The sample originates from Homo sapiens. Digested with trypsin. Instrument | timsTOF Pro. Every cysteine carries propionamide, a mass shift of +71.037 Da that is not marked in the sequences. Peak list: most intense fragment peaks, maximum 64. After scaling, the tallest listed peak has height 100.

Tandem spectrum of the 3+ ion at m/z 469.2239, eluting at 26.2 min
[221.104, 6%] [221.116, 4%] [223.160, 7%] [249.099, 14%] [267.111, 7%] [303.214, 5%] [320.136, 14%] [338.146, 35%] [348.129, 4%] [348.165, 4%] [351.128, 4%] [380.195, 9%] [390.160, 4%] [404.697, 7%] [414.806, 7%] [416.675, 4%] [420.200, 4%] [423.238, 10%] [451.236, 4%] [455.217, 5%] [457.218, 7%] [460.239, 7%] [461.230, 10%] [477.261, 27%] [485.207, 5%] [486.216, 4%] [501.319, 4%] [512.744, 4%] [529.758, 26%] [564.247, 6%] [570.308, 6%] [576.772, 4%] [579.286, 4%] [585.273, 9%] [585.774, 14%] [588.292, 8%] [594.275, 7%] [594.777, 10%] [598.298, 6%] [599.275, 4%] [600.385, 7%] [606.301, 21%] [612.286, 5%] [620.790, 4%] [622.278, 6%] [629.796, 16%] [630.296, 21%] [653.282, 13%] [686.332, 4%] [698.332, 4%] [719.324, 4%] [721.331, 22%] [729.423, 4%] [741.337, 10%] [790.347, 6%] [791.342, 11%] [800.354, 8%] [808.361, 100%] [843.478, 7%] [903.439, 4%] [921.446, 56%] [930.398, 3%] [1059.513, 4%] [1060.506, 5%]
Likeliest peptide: FAEHISDECKR
Probability correct: 99%
Calculated mass: 1404.6456 Da | Backbone bonds with an ion: 9 of 10 | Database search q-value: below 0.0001 | Protein: Large ribosomal subunit protein uL3 (RPL3, P39023) | Neutral mass: 1404.650 Da | Order not shown by the fragments: K10-R11
Interpreted peaks: 249.099 internal EH-H2O; 267.111 internal EH; 303.214 y2; 320.136 internal AEH-H2O; 338.146 internal AEH; 380.195 internal EHI; 420.200 y10+++; 457.218 a4; 460.239 y3-NH3; 461.230 y7++; 477.261 y3; 485.207 b4; 529.758 y8++; 585.273 y9-H2O++; 585.774 y9-NH3++; 588.292 y4-H2O; 594.275 y9++; 594.777 y9++ M+1; 598.298 b5; 606.301 y4; 620.790 y10-H2O++; 629.796 y10++; 630.296 y10++ M+1; 721.331 y5; 790.347 y6-H2O; 791.342 y6-NH3; 800.354 b7; 808.361 y6; 903.439 y7-H2O; 921.446 y7